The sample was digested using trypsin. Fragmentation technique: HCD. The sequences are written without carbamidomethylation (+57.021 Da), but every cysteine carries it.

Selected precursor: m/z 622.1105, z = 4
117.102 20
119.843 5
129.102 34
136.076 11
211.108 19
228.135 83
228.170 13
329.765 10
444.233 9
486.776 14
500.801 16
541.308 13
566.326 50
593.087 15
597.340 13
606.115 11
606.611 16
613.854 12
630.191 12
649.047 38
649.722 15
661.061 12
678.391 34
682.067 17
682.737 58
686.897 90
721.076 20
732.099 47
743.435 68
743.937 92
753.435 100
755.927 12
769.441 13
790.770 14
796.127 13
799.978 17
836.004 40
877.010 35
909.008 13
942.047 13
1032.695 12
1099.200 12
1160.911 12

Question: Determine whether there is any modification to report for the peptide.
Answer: The answer is yes: oxidation on M7.

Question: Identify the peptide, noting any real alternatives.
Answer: VQVDVKM(ox)AILQIMKELNKRGR (99%)

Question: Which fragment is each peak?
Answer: 500.801 (y8(2+)); 566.326 (y9(2+)); 686.897 (y11(2+)); 743.435 (y12(2+)); 799.978 (y13(2+)); 909.008 (y15(2+)); 649.047 (y16(3+)); 682.067 (y17(3+)); 753.435 (y19(3+)); 796.127 (y20(3+)); 597.340 (y20(4+)); 228.135 (b2); 541.308 (b5); 444.233 (b8(2+)); 613.854 (y10-18(2+)); 678.391 (y11-17(2+)); 211.108 (b2-17); 228.170 (int(VK)); 743.937 (y12(2+) 13C)